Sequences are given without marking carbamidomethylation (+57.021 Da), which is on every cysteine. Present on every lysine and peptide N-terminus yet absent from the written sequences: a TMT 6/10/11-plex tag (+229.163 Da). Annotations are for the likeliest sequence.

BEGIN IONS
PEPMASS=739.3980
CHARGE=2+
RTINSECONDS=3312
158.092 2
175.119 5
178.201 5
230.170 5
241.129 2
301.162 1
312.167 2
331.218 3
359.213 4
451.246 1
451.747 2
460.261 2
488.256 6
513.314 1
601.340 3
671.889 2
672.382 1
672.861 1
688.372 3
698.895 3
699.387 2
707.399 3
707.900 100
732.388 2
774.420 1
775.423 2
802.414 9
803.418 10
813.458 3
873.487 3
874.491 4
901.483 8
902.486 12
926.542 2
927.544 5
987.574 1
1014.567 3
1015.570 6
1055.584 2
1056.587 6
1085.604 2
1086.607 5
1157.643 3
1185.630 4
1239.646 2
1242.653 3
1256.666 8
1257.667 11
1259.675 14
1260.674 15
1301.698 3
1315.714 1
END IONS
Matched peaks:
175.119,y1
359.213,b1
488.256,b2
601.340,b3
688.372,b4
802.414,b5
901.483,b6
1014.567,b7
1085.604,b8
158.092,y1-17
513.314,y5-64
813.458,y8-64
926.542,y9-64
1055.584,y10-64
331.218,a1
460.261,a2
774.420,a5
873.487,a6
707.399,precursor-64^2+
230.170,whole tag
Hits: {"EELSNVLAAM[+15.9949]R": 0.99}
PTMs: oxidation on M10
Elemental formula: C59[13C]4H109N16[15N]O21S
Backbone bonds with an ion: 9 of 10
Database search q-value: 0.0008
Protein: Large ribosomal subunit protein eL36 (Rpl36, P47964)
Protein's organism: Mus musculus
Neutral mass: 1476.781 Da
Order not fixed by the main ion series: A9-M10

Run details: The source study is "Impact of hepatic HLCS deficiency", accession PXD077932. Sampled organism(s): Mus musculus. The protease here was trypsin. Fragmentation: HCD; instrument: Orbitrap Fusion Lumos.